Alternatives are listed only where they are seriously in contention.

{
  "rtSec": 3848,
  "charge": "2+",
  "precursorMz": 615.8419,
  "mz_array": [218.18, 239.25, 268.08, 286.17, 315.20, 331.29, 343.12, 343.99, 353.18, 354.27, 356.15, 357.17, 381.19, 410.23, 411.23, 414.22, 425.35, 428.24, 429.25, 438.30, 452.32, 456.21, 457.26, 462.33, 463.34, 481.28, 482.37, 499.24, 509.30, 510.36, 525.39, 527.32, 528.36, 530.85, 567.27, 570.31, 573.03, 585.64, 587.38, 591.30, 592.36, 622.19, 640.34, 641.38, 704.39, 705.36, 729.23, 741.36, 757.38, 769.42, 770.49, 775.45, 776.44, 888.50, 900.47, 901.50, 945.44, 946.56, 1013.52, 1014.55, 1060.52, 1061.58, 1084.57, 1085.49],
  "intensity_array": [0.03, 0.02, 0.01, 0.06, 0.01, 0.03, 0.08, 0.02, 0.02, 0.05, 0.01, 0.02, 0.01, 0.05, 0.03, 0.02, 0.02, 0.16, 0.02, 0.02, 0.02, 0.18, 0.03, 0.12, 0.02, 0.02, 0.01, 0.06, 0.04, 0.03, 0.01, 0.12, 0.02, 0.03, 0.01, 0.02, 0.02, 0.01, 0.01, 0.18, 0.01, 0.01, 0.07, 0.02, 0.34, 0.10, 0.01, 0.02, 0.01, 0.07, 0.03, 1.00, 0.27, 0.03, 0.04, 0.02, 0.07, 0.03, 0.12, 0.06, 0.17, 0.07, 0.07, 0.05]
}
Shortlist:
1) GIDGIALEMLAK | 0.99
Molecular formula: C54H95N13O17S | Mass error: +0.2 ppm | Bonds covered: 10 of 11 | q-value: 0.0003 | From protein: Chaperonin alpha subunit (TCDM_04101, V5B209) | Organism: Trypanosoma cruzi | Measured neutral mass: 1229.669 Da | Order not fixed by the main ion series: G1-I2
Fragment ions: 218.18 y2, 331.29 y3, 462.33 y4, 591.30 y5, 704.39 y6, 775.45 y7, 888.50 y8, 945.44 y9, 1060.52 y10, 530.85 y10²⁺, 286.17 b3, 343.12 b4, 456.21 b5, 527.32 b6, 640.34 b7, 769.42 b8, 900.47 b9, 1013.52 b10, 1084.57 b11, 509.30 b6-H2O, 428.24 a5, 499.24 a6, 741.36 a8, 457.26 b5 iso1, 463.34 y4 iso1, 528.36 b6 iso1, 592.36 y5 iso1, 641.38 b7 iso1, 705.36 y6 iso1, 770.49 b8 iso1, 776.44 y7 iso1, 901.50 b9 iso1, 946.56 y9 iso1, 1014.55 b10 iso1, 1061.58 y10 iso1, 1085.49 b11 iso1

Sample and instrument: The sample comes from Trypanosoma cruzi Dm28c. Sample details: strain: Dm28c; treatment: pull-down bait TcSub2. Digestion: trypsin. Tandem mass spectra were obtained on LTQ Orbitrap XL ETD. Fragment m/z values are accurate only to about 0.5.